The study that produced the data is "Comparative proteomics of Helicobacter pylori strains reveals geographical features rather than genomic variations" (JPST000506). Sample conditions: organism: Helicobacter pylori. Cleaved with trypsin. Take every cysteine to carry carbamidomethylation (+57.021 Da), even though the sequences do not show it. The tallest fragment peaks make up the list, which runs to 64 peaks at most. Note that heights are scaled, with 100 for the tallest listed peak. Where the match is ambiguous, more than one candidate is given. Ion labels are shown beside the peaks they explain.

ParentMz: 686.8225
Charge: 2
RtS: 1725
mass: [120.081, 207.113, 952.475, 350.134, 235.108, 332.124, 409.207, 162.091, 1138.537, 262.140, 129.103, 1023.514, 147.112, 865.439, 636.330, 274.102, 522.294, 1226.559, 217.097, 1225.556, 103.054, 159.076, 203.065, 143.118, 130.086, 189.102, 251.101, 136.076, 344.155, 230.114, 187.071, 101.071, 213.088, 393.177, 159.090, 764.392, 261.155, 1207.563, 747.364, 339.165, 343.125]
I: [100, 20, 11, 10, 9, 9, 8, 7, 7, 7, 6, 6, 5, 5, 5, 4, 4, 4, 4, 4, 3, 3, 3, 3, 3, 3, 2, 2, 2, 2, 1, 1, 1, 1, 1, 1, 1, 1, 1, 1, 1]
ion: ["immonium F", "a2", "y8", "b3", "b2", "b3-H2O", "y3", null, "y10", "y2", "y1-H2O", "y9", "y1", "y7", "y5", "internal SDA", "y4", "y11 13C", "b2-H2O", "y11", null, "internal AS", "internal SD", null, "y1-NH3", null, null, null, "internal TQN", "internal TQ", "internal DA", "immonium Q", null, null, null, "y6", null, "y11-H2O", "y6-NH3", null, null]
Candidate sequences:
* FSDASTQNLFDK [99%]
Modifications: none
Elemental formula: C60H89N15O22
Monoisotopic mass: 1371.6307 Da
Precursor error: -0.2 ppm
Bond coverage: 11 of 11
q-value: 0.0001
Neutral mass: 1371.630 Da